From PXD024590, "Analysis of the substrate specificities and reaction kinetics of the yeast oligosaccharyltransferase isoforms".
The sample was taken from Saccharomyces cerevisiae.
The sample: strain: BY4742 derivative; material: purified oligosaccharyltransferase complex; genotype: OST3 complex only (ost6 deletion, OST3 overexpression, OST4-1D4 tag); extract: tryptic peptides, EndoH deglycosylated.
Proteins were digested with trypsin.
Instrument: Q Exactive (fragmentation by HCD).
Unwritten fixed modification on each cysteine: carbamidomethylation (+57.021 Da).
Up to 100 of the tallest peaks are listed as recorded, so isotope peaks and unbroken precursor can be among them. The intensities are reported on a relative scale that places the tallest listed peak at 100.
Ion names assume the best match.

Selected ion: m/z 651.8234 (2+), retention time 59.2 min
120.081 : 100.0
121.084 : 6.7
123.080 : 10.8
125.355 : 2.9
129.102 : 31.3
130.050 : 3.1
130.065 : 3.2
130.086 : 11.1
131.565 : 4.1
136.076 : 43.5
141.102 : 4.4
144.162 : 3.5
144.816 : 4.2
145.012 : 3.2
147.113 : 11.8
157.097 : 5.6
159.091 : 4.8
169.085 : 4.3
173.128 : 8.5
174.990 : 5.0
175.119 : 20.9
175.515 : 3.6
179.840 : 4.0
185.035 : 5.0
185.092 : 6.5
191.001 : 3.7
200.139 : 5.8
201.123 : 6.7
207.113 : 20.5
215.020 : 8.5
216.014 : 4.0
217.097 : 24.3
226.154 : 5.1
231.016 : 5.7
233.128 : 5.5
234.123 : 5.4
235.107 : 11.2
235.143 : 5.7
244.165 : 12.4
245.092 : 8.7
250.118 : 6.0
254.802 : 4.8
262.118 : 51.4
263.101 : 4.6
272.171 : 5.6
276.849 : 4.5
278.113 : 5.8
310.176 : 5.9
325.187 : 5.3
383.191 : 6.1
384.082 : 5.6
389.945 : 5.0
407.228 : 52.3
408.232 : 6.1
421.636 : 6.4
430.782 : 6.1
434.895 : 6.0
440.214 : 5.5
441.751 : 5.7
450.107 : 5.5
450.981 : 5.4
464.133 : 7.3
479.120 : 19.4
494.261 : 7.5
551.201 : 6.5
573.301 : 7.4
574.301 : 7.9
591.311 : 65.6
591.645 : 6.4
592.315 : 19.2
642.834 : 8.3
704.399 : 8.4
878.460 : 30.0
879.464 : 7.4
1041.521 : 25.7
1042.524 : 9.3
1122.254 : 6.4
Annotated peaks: y1 at 147.113, y2 at 310.176, y3 at 407.228, y4 at 494.261, y5 at 591.311, y6 at 704.399, y8 at 878.460, y9 at 1041.521, b2 at 262.118, y1-H2O at 129.102, y1-NH3 at 130.086, y5-H2O at 573.301, b2-NH3 at 245.092, a2 at 234.123, internal-PS-CO at 157.097, internal-SL-CO at 173.128, internal-PS at 185.092, internal-SL at 201.123, internal-NY-CO at 250.118, internal-NY at 278.113, immonium F at 120.081, immonium Y at 136.076, immonium F isotope at 121.084, y3 isotope at 408.232, y5 isotope at 592.315, y8 isotope at 879.464, y9 isotope at 1042.524
Proposed peptide: FNYSSLPSPYK
P(correct): 0.99
Chemical formula: C62H87N13O18
Monoisotopic mass: 1301.6292 Da
Precursor error: +2.3 ppm
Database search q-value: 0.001
From protein: Nucleoporin NUP60 (NUP60, P39705)
Location: 215-225
Protein's organism: Saccharomyces cerevisiae
Neutral mass: 1301.632 Da
Order taken from the database: F1-N2